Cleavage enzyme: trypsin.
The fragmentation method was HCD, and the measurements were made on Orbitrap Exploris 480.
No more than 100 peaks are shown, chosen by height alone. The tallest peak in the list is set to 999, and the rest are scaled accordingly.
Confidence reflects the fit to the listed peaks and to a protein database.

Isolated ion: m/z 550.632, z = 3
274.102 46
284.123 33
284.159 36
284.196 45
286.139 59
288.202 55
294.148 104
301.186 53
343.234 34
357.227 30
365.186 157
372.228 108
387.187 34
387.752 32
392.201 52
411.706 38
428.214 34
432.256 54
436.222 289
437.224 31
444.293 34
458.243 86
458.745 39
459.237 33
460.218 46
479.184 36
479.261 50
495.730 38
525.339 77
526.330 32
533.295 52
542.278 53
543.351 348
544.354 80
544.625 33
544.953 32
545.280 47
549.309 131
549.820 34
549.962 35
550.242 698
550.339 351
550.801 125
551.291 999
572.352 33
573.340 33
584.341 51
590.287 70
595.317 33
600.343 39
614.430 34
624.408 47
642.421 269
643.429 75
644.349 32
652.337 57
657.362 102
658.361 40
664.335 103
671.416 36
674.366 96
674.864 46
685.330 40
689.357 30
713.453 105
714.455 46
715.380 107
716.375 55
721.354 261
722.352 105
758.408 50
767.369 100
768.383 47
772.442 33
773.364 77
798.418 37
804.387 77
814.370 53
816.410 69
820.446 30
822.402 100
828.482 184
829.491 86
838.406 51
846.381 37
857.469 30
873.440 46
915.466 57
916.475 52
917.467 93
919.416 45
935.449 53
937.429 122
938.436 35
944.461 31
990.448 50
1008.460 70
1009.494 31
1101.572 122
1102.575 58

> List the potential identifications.
KLTTVVADTGDIAAM(ox)K
Est. probability: 99%

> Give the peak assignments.
294.148 [y2 +M(ox)K], 365.186 [y3 +A], 436.222 [y4 +A], 664.335 [y6 +DI], 721.354 [y7 +G], 822.402 [y8 +T], 411.706 [y8++], 937.429 [y9 +D], 1008.460 [y10 +A], 343.234 [b3 +KLT], 543.351 [b5 +TV], 642.421 [b6 +V], 713.453 [b7 +A], 357.227 [b7++], 828.482 [b8 +D], 1101.572 [b11 +TGD], 301.186 [y3-CH4SO], 758.408 [y8-CH4SO], 804.387 [y8-H2O], 919.416 [y9-H2O], 460.218 [y9-H2O++], 990.448 [y10-H2O], 495.730 [y10-H2O++], 525.339 [b5-H2O], 526.330 [b5-NH3], 624.408 [b6-H2O], 544.625 [prec-H2O+++], 544.953 [prec-NH3+++], 274.102 [internal DTG], 286.139 [internal VAD], 387.187 [internal VADT], 437.224 [y4 M+1], 544.354 [b5 M+1], 643.429 [b6 M+1], 714.455 [b7 M+1], 722.352 [y7 M+1], 829.491 [b8 M+1], 938.436 [y9 M+1], 1102.575 [b11 M+1]
Likely interfering peptide: AGDKLVMPADGYGVTR (3+), giving 432.256 [y4], 584.341 [b6], 595.317 [y5], 652.337 [y6], 715.380 [b7], 767.369 [y7], 838.406 [y8]